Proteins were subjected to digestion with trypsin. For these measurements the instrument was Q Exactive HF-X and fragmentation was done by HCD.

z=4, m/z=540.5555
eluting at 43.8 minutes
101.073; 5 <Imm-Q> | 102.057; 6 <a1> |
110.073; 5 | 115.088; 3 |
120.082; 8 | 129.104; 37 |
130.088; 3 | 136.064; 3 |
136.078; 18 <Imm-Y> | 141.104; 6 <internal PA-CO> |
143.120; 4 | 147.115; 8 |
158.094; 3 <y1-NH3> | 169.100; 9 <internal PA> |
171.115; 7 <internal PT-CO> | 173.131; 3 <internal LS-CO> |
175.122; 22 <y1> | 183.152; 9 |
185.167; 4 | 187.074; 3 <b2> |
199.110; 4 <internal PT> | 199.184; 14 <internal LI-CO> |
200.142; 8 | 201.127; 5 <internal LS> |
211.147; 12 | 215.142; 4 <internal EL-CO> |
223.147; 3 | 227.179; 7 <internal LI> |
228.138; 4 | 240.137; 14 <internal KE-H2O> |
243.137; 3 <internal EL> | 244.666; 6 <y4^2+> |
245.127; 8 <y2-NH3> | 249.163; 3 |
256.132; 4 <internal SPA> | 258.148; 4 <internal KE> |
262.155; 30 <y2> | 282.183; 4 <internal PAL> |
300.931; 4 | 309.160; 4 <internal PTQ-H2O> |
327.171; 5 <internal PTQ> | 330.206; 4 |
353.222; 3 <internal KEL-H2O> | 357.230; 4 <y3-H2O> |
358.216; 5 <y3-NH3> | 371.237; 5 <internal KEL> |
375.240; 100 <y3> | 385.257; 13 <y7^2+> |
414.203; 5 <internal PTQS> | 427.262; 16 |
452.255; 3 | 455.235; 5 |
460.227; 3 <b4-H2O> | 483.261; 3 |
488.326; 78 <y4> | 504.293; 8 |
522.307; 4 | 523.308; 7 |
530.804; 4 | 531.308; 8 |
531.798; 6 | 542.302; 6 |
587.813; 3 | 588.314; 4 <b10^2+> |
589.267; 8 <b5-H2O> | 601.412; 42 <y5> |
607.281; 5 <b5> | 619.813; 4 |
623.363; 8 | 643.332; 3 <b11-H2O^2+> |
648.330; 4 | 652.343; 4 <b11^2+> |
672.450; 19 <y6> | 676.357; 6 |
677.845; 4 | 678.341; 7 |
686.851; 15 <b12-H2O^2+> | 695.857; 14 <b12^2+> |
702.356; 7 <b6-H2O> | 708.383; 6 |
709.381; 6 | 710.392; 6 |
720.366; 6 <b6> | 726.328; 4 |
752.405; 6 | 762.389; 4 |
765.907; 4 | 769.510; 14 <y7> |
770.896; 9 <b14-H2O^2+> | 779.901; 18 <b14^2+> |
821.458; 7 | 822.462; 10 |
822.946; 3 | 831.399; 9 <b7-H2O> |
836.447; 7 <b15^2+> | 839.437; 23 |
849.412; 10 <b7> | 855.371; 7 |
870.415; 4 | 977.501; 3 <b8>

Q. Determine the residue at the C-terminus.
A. Arginine (R)

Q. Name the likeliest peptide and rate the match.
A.
  EGYKELEKPTQSPALILSR	very strong, 99%

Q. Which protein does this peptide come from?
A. Bacteriocin immunity protein (BTBSAS_260014, A0A2X0S7H9, Brochothrix thermosphacta), residues 40 to 58.

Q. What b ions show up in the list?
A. b2, b5, b6, b7, b8, b10, b11, b12, b14 and b15.